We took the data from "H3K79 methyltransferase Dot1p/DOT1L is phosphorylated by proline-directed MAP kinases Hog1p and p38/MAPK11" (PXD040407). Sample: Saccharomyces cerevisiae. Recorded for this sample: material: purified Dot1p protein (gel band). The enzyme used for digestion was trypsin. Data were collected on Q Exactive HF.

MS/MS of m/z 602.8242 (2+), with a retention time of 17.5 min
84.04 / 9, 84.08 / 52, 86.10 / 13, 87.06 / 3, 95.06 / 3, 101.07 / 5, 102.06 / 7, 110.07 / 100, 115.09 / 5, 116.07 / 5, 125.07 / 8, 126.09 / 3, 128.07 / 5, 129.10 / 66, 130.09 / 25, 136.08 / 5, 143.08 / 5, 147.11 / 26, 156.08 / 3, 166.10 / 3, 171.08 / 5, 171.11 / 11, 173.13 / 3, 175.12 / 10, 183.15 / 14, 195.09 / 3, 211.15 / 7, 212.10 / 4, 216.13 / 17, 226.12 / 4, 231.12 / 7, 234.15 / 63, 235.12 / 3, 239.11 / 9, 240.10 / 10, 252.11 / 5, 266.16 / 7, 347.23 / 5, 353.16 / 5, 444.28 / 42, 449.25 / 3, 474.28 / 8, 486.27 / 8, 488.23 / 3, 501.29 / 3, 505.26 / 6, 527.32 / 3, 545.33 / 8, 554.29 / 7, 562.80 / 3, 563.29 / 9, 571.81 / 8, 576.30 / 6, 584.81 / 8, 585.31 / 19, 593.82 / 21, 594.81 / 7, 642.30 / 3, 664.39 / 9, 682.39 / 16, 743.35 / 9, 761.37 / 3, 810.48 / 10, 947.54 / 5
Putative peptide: (+42.01)-TNHKHTPISK [85%]
Modifications: acetylation on the N-terminus
Precursor error: -1.8 ppm
Cleavages seen: 8 of 9
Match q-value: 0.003
Protein: Histone-lysine N-methyltransferase, H3 lysine-79 specific (DOT1, Q04089)
Residues: 140-149
Organism: Saccharomyces cerevisiae
Precursor neutral mass: 1203.634 Da
Fragment assignments: 147.11 -> y1; 234.15 -> y2; 347.23 -> y3; 444.28 -> y4; 545.33 -> y5; 682.39 -> y6; 810.48 -> y7; 947.54 -> y8; 474.28 -> y8^2; 761.37 -> b6; 129.10 -> y1-H2O; 130.09 -> y1-NH3; 216.13 -> y2-H2O; 527.32 -> y5-H2O; 664.39 -> y6-H2O; 240.10 -> b2-H2O; 505.26 -> b4-H2O; 642.30 -> b5-H2O; 743.35 -> b6-H2O; 116.07 -> a1; 593.82 -> prec-H2O^2; 183.15 -> int PI-CO; 211.15 -> int PI; 239.11 -> int HT; 252.11 -> int NH; 266.16 -> int HK; 449.25 -> int HTPI; 84.08 -> imm. K-NH3; 86.10 -> imm. L/I; 87.06 -> imm. N; 110.07 -> imm. H